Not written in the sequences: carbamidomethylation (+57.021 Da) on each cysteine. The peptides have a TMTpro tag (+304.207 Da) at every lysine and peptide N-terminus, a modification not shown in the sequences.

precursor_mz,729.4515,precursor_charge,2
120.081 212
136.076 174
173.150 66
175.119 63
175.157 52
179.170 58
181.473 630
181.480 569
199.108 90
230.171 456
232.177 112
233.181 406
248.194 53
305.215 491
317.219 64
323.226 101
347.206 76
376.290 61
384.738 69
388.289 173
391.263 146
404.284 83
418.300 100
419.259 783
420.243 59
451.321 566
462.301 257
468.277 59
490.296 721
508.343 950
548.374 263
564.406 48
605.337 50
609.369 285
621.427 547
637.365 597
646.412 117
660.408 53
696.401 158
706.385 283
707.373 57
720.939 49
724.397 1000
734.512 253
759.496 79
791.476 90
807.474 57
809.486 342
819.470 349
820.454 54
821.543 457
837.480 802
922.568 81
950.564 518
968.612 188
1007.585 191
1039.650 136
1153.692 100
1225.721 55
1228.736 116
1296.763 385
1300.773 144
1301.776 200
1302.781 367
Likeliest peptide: NAFSLLGK
Confidence: 99%
Close rivals: none close
Modifications: only the fixed ones
Monoisotopic mass: 1456.8899 Da
Mass error: -1.0 ppm
Share of listed intensity explained: 65%
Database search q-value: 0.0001
Observed mass: 1456.888 Da
Residues whose order the peaks leave open: none
Peaks accounted for: imm F (120.081); tag ion (305.215); a1 (391.263); b1 (419.259); y1 (451.321); a2 (462.301); b2 (490.296); y2 (508.343); a3 (609.369); y3 (621.427); b3 (637.365); a4 (696.401); b4-H2O (706.385); b4-NH3 (707.373); parent-NH3²⁺ (720.939); b4 (724.397); y4 (734.512); a5 (809.486); b5-H2O (819.470); b5-NH3 (820.454); y5 (821.543); b5 (837.480); a6 (922.568); b6 (950.564); y6 (968.612); b7 (1007.585); y7 (1039.650)

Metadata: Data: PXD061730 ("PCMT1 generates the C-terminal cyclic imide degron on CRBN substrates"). The study covers Homo sapiens and Mus musculus. Experimental condition: run type: fraction series; material: hippocampus; tmt channels: wild type and Crbn knockout mice (4 each); fraction: 14. Proteolytic enzyme: trypsin. Fragment spectra were generated by HCD and measured on Orbitrap Eclipse.